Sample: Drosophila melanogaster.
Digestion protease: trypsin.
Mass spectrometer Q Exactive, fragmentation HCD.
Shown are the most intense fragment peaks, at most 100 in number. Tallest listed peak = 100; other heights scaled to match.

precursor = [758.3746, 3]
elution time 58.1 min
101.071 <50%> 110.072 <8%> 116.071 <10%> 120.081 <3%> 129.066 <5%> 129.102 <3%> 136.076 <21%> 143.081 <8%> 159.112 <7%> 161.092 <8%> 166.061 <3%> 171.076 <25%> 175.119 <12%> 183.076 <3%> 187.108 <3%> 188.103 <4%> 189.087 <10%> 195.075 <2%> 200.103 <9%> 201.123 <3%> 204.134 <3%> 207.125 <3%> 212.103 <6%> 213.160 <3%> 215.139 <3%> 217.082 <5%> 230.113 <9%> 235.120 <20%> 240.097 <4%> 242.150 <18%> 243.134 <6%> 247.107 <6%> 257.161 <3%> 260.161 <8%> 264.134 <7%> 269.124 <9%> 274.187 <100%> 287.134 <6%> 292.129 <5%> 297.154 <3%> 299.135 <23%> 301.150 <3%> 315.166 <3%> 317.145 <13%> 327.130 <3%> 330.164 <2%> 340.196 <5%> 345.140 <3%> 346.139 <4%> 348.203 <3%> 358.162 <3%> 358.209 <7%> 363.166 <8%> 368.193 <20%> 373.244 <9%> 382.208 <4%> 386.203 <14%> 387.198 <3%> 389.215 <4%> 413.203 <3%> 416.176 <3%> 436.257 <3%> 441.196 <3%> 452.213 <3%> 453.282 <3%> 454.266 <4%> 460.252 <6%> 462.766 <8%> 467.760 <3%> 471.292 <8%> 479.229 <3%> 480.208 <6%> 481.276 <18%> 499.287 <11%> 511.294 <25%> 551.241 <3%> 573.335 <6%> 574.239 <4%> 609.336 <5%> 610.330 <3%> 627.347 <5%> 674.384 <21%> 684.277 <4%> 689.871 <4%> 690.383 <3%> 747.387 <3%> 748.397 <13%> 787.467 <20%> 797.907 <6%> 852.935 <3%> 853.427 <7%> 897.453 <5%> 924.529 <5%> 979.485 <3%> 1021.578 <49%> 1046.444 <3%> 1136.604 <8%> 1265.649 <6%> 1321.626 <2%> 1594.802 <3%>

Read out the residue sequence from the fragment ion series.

In neutral form, the 3+ precursor at m/z 758.3746 has a mass of 2272.102 Da.

y fragments, read from the C-terminus, starting with one water and one proton (19.018):
y1 175.119: +156.101 = R
y2 274.187: +99.068 = V
y3 389.215: +115.028 = D
y4 460.252: +71.037 = A
y5 573.335: +113.083 = L/I
y6 674.384: +101.049 = T
y7 787.467: +113.083 = L/I
y8 924.529: +137.062 = H
y9 1021.578: +97.049 = P
y10 1136.604: +115.026 = D
y11 1265.649: +129.045 = E
y? 1594.802: +329.153 = an open gap
Between the last y ion and the whole peptide (MH+): 678.31 = an open gap

b ladder, read from the N-terminal end, beginning with a proton (1.007):
b2 189.087: +188.080 = a gap that could be G + M, or S + T
b3 317.145: +128.058 = Q
b4 480.208: +163.063 = Y
b5 551.241: +71.033 = A

Given the precursor mass, the b ion at 551.241 and the y ion at 1594.802 break bonds that are 128.07 apart: Q

Putting the steps together: <188.080>QYAQ<329.153>EDPHLTLADVR. This is not a full sequence. L is written for L/I.

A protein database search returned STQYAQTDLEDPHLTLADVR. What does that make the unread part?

- ST: calculated 188.080, observed 188.080
- TDL: calculated 329.159, observed 329.153
Calculated mass 2272.097 Da; observed 2272.102 Da.

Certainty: near certain
Peak identities:
- 101.071: immonium Q
- 110.072: immonium H
- 136.076: immonium Y
- 161.092: a2
- 171.076: b2-H2O
- 175.119: y1
- 189.087: b2
- 200.103: int(AQ)
- 207.125: int(PH-CO)
- 212.103: int(TQ-H2O)
- 215.139: int(LT)
- 217.082: int(TD)
- 230.113: int(TQ)
- 235.120: int(PH)
- 243.134: int(LE)
- 257.161: y2-NH3
- 264.134: int(QY-CO)
- 274.187: y2
- 292.129: int(QY)
- 299.135: b3-H2O
- 301.150: int(AQT)
- 317.145: b3
- 327.130: int(QTD-H2O)
- 330.164: int(TDL)
- 345.140: int(QTD)
- 348.203: int(PHL)
- 358.162: int(DLE)
- 363.166: int(QYA)
- 389.215: y3
- 416.176: int(AQTD)
- 452.213: a4
- 460.252: y4
- 462.766: y8 2+
- 480.208: b4
- 511.294: y9 2+
- 551.241: b5
- 573.335: y5
- 674.384: y6
- 689.871: y12 2+
- 747.387: y13 2+
- 787.467: y7
- 797.907: y14 2+
- 852.935: y15-H2O 2+
- 853.427: y15-NH3 2+
- 897.453: y16 2+
- 924.529: y8
- 1021.578: y9
- 1136.604: y10
- 1265.649: y11
- 1594.802: y14